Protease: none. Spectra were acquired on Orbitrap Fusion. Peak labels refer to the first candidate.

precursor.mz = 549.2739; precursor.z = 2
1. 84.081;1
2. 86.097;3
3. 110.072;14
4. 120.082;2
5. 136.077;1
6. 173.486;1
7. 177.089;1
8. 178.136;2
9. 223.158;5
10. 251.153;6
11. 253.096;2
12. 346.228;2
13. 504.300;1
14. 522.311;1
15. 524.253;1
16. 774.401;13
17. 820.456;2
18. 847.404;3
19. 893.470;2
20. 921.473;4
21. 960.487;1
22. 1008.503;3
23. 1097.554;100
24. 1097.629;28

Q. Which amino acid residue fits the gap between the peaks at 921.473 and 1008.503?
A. Peak-to-peak difference 87.030; matches serine (S), residue mass 87.032.

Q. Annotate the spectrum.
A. 177.089 y2, 847.404 y8, 960.487 y9, 251.153 b2, 522.311 b5, 774.401 b7, 921.473 b8, 1008.503 b9, 346.228 b3-H2O, 504.300 b5-H2O, 223.158 a2, 893.470 a8, 1097.554 precursor, 86.097 Imm-L/I, 110.072 Imm-H, 120.082 Imm-F

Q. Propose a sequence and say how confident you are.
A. HLLGTHDFSA (99%)